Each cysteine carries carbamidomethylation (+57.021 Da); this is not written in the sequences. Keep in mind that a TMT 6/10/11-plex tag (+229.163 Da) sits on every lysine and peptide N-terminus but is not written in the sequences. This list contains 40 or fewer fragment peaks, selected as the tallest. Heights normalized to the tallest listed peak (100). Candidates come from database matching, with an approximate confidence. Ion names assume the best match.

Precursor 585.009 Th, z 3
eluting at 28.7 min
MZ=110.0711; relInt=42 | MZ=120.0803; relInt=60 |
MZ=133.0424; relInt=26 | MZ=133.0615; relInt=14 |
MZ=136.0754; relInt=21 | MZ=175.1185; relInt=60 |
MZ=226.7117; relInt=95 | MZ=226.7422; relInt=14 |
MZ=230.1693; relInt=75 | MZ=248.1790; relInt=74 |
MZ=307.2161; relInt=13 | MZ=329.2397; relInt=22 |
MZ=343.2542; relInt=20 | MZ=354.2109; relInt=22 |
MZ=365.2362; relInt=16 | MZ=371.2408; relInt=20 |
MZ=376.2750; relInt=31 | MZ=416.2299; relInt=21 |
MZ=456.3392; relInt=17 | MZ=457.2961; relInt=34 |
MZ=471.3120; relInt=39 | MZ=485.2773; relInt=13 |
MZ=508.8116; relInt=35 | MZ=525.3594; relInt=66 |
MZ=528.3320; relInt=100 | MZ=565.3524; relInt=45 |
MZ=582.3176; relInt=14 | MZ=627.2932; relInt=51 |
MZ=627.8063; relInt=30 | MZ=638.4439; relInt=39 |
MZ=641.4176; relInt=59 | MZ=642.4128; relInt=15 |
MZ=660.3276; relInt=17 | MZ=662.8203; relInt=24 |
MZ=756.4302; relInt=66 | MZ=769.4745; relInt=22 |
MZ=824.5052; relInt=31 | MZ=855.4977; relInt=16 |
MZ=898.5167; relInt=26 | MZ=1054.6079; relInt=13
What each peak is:
- y1, 175.1185
- y3, 371.2408
- y4, 485.2773
- y7, 756.4302
- y8, 855.4977
- b1, 329.2397
- b2, 457.2961
- b3, 528.3320
- b4, 641.4176
- b5, 769.4745
- b6, 898.5167
- b8, 1054.6079
- y3-NH3, 354.2109
- whole tag, 230.1693
- b4 13C, 642.4128
Top candidate: VQAIQEVGLTNPVR, 99%
Elemental formula: C74[13C]4H134N21[15N]O23
Theoretical neutral mass: 1752.0097 Da
Bond coverage: 11 of 13
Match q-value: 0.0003
Order taken from the database: L9-T10, P12-V13

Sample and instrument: Organism(s): Arabidopsis thaliana. Digested with trypsin. MS2 spectra: HCD, acquired on Q Exactive.